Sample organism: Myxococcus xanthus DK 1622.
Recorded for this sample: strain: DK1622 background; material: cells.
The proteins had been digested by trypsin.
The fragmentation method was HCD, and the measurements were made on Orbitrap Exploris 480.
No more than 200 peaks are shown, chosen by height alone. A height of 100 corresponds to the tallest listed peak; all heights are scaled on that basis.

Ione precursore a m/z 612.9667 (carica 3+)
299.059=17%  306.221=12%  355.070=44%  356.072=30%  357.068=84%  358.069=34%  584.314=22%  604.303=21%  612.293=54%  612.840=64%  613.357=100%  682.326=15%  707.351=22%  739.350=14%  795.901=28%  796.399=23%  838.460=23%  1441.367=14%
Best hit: M(ox)VINM(ox)GPSHPATHGTVR 0.90
Formula: C76H125N25O24S2
Monoisotopic mass: 1835.8771 Da
Precursor error: +0.7 ppm
Backbone bonds with an ion: 4 of 16
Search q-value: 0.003
Organism: Myxococcus xanthus
Precursor neutral mass: 1835.878 Da
Order not shown by the fragments: M1-V2, M5-H9, P10-R17
Ion assignments: 795.901 y15 2+; 838.460 y8; 796.399 y15 2+ M+1; 707.351 y14-CH4SO 2+; 682.326 y13 2+; 739.350 y14 2+